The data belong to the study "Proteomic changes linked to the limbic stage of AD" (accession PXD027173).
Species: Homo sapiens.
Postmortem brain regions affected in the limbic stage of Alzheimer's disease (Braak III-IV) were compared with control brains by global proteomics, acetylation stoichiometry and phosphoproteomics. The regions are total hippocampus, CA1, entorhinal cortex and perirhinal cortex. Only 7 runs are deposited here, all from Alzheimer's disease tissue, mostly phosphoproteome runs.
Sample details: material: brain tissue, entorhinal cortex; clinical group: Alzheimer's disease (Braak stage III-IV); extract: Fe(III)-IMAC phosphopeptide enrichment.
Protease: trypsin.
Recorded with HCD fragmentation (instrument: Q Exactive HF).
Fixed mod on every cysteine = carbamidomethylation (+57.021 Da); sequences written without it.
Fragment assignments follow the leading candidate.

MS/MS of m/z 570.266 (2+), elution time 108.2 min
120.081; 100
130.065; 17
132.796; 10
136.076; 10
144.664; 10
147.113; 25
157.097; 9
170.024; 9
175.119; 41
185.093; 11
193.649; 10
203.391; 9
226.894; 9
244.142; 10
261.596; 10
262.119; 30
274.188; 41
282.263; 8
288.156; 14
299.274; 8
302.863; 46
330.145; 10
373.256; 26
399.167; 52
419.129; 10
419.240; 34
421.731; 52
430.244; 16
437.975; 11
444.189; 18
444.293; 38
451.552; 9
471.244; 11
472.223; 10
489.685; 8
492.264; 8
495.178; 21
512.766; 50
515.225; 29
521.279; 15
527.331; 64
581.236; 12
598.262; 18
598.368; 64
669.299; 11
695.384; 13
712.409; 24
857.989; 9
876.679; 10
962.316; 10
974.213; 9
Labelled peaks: 175.119 = y1+ +R, 274.188 = y2+ +V, 373.256 = y3+ +V, 444.293 = y4+ +A, 330.145 = b3+ +(-17.03)-QAF, 444.189 = b4+ +N, 515.225 = b5+ +A, 527.331 = y5-H3PO4+, 598.368 = y6-H3PO4+, 712.409 = y7-H3PO4+, 430.244 = y8-H3PO4++, 598.262 = b6-H3PO4+, 669.299 = b7-H3PO4+, 521.279 = parent-H3PO4++, 262.119 = int. FN, 120.081 = immonium F
Candidate: (-17.03)-QAFNAT(+79.97)AVVR (confidence 99%)
Monoisotopic mass: 1138.5172 Da; Explained intensity: 49%; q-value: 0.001; Neutral mass: 1138.517 Da